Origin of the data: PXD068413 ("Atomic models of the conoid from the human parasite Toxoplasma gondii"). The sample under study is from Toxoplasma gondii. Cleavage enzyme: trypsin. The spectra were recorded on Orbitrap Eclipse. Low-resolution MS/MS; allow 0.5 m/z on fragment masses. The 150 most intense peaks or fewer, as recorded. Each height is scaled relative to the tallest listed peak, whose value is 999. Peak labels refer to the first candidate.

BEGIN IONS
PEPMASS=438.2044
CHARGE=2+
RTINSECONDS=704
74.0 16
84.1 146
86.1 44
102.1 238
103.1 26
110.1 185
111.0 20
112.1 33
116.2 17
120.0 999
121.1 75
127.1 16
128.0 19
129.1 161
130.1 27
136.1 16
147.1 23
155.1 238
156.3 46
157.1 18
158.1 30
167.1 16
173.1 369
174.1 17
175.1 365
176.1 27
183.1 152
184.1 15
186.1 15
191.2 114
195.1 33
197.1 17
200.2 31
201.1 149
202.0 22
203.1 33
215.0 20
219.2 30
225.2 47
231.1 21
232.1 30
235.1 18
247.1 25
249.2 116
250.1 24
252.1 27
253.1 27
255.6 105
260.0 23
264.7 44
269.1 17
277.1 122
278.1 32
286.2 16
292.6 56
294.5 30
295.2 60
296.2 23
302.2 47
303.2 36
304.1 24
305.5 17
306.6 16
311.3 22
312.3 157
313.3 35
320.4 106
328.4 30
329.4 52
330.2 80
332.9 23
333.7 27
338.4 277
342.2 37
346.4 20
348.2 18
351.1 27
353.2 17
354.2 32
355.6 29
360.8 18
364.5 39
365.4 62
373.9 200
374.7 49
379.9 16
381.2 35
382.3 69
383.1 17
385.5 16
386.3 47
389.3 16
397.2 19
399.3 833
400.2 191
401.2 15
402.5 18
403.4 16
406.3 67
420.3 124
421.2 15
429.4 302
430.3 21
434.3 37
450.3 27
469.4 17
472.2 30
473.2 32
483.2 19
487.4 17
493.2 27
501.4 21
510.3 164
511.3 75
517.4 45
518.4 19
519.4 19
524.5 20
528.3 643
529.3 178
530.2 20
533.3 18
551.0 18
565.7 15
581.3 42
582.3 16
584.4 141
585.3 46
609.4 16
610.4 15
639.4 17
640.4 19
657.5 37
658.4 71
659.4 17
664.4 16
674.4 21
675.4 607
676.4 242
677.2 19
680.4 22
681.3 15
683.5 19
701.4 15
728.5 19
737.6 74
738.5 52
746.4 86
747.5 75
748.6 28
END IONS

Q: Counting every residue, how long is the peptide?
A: 7 residues in total.

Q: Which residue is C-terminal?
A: That is arginine (R).

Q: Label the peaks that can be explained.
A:
| m/z | ion |
|---|---|
| 102.1 | a1 |
| 110.1 | immonium H |
| 120.0 | immonium F |
| 173.1 | a2 |
| 175.1 | y1 |
| 183.1 | b2-18 |
| 201.1 | b2 |
| 295.2 | y2-17 |
| 312.3 | y2 |
| 330.2 | b3-18 |
| 338.4 | y5^2 |
| 373.9 | y6^2 |
| 382.3 | y3-17 |
| 383.1 | y3-17 iso1 |
| 399.3 | y3 |
| 400.2 | y3 iso1 |
| 429.4 | parent-18^2 |
| 510.3 | y4-18 |
| 528.3 | y4 |
| 529.3 | y4 iso1 |
| 658.4 | y5-17 |
| 659.4 | y5-17 iso1 |
| 675.4 | y5 |
| 676.4 | y5 iso1 |
| 746.4 | y6 |

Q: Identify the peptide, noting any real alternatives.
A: EAFESHR
Conf.: very strong

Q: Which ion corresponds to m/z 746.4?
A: m/z 746.4 represents y6, namely the last 6 residues (AFESHR), charge 1+.

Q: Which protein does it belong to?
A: PDI family protein (TGME49_232410, A0A125YMM3), residues 120 to 126.

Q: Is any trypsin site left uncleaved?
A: None.

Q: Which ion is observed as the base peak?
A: That peak, m/z 120.0, is immonium F: the immonium ion of phenylalanine.